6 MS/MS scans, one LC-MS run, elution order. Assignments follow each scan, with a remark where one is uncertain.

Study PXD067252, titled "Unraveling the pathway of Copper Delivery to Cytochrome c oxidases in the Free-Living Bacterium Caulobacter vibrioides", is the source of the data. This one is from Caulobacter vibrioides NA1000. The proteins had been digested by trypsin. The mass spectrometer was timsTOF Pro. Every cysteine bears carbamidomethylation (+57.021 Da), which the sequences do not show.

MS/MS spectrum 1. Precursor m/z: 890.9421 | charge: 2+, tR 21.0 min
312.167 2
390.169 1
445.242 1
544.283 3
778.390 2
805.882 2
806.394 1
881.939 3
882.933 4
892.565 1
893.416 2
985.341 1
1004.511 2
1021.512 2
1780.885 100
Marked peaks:
544.283	y5
778.390	y7 +AY
893.416	y8 +D
1021.512	y9 +K
312.167	y3-17
881.939	p-18(2+)
1780.885	p
Top hit: GLSNTSTVKDAYSQPGR [90%]

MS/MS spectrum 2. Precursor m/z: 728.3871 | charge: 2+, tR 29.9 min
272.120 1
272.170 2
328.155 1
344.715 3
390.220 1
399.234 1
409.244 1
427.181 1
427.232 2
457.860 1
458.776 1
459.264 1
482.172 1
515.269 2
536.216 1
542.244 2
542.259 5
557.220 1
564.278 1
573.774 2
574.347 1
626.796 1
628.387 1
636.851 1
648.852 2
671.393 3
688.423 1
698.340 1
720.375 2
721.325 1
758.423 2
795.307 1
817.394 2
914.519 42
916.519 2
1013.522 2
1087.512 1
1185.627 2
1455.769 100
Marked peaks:
688.423	y5
409.244	y6(2+) +E
914.519	y7 +P
515.269	y8(2+) +D
1185.627	y10 +GV
427.232	b5
542.259	b6 +D
574.347	y4-17
671.393	y5-17
399.234	a5
1455.769	p
Top hit: AAQGVDPEPFLRR [90%]

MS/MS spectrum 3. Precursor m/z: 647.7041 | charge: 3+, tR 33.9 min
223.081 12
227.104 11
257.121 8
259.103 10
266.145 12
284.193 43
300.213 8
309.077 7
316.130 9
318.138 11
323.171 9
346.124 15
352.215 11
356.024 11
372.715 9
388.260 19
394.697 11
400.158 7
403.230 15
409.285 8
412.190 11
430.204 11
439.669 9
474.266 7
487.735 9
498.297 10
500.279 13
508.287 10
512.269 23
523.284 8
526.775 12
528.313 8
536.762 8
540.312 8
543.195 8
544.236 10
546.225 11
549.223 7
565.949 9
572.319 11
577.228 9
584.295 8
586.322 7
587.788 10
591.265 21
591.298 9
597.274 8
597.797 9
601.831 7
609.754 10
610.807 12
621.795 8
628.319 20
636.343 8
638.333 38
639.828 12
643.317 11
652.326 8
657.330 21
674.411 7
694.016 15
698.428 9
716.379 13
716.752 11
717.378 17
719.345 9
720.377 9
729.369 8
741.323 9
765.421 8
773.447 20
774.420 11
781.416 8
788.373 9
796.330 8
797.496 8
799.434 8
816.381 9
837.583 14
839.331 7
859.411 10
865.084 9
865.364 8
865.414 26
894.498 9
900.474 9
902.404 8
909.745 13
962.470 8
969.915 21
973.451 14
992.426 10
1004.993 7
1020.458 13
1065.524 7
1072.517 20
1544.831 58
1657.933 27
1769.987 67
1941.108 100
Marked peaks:
388.260	y4
773.447	y8
638.333	y13(2+)
716.379	y15(2+) +GV
1544.831	y16 +I
1657.933	y17 +I
284.193	b3 +GLL
1072.517	y11-18
536.762	y11-18(2+)
1941.108	p
Top hit: GLLIIGVKGDSDAGEKGLAK [90%]

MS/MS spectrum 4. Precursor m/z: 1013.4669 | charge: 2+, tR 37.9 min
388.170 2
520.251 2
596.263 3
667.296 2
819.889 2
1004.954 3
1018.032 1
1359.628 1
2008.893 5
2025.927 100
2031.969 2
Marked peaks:
520.251	y4
1359.628	y11
819.889	y14(2+) +HAA
388.170	b3 +CQV
596.263	b5 +HA
667.296	b6 +A
1004.954	p-17(2+)
2025.927	p
Top hit: CQVHAAPQIDWEAMVDR [90%]

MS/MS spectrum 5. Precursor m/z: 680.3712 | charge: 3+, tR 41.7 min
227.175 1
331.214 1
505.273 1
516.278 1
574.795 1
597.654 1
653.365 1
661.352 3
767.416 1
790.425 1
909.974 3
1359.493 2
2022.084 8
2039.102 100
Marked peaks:
331.214	y2 +RR
653.365	b7
767.416	b8 +N
505.273	b10(2+) +IE
2039.102	p
Top hit: RPGLSAANIEAAVEESLRR [60%]; alternatively something else [40%]

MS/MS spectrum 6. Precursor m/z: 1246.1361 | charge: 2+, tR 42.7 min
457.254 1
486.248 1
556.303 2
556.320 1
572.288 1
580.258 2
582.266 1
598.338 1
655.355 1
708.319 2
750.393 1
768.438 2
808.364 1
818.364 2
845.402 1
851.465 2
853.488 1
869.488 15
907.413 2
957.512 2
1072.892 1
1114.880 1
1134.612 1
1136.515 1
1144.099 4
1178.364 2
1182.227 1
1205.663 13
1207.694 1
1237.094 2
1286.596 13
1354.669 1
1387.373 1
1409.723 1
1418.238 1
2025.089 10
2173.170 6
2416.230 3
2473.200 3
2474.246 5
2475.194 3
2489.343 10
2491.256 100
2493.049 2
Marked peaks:
580.258	y5
708.319	y7 +GA
907.413	y9 +AQ
1286.596	y13
598.338	b5
655.355	b6 +G
768.438	b7 +L
869.488	b8 +T
1205.663	b12
2025.089	b21
1144.099	b23(2+) +FD
2416.230	b24 +E
818.364	y8-18
2491.256	p
Top hit: AYLHLGLTPPAAPPGQAQGALFDEG [99%]